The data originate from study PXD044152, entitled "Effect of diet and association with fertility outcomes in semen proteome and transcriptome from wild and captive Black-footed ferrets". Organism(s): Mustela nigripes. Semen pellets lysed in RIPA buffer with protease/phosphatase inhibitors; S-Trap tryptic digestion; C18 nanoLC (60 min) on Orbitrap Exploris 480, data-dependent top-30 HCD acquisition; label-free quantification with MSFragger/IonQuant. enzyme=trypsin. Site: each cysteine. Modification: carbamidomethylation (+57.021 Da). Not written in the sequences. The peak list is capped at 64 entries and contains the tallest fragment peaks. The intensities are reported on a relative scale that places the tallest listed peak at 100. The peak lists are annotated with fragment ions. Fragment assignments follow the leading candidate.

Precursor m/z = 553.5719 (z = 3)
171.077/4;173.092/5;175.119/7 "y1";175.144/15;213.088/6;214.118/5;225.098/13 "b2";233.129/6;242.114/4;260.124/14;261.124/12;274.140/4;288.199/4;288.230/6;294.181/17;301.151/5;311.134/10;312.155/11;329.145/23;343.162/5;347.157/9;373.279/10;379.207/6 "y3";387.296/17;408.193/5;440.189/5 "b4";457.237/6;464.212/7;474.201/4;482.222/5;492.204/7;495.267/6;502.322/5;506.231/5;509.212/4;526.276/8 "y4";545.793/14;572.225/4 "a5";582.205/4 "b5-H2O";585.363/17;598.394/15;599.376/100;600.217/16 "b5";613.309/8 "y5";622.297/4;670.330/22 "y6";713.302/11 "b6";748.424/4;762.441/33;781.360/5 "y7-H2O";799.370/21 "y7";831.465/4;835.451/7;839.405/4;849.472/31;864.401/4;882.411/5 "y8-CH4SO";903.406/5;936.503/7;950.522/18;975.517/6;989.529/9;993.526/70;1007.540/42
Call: SHNTCIM[Oxidation]EGSFFGR
Reliability: 99%
Mods: oxidation on M7 | Chemical formula: C69H103N21O23S2 | Monoisotopic mass: 1657.6977 Da | Error: -2.3 ppm | Share of listed intensity explained: 18% | Bonds covered: 10 of 13 | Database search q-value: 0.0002 | Protein: Epididymal sperm-binding protein 1 (ELSPBP1, M3XZ35) | Protein positions: 109-122 | Measured neutral mass: 1657.694 Da | Stretches of unproven order: S1-H2, N3-T4, F12-G13